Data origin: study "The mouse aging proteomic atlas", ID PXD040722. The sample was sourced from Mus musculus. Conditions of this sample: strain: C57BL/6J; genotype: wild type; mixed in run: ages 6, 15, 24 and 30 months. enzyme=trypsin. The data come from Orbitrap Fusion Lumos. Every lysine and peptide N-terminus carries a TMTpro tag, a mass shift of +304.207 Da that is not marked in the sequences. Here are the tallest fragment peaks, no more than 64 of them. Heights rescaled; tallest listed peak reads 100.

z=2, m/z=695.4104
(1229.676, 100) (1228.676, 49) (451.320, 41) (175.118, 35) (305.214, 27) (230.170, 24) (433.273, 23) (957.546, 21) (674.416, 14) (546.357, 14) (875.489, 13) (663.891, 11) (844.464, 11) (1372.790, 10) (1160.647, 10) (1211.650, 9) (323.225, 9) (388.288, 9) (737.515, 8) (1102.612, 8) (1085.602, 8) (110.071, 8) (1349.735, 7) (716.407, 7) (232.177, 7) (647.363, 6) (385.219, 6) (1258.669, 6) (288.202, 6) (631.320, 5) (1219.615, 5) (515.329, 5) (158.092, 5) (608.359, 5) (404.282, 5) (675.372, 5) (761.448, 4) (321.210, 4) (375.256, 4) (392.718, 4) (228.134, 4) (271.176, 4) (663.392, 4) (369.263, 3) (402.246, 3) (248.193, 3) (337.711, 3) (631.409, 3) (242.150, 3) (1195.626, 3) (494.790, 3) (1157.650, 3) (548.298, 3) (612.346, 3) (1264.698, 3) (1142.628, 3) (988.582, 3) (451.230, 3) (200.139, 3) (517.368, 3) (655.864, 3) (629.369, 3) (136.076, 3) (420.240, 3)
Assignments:
ion	m/z
y(1) +R	175.118
y(2) +I	288.202
y(3) +N	402.246
y(4) +L	515.329
y(5) +N	629.369
y(6) +S	716.407
y(7) +Q	844.464
y(8) +I	957.546
b(1) +Q	433.273
b(2) +I	546.357
b(3) +Q	674.416
b(4) +S	761.448
b(5) +N	875.489
b(6) +L	988.582
b(7) +N	1102.612
y(1)-NH3	158.092
y(2)-NH3	271.176
y(3)-NH3	385.219
y(5)-NH3	612.346
tag ion	305.214
Likeliest peptide: QIQSNLNIR
Reliability: high
PTMs: only the fixed ones
Elemental formula: C53[13C]7H105N17[15N]2O18
Mass error: +0.1 ppm
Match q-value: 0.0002
Source protein: Lymphocyte antigen 86 (Ly86, O88188)
Protein's organism: Mus musculus
Observed mass: 1388.806 Da
Residues whose order the peaks leave open: none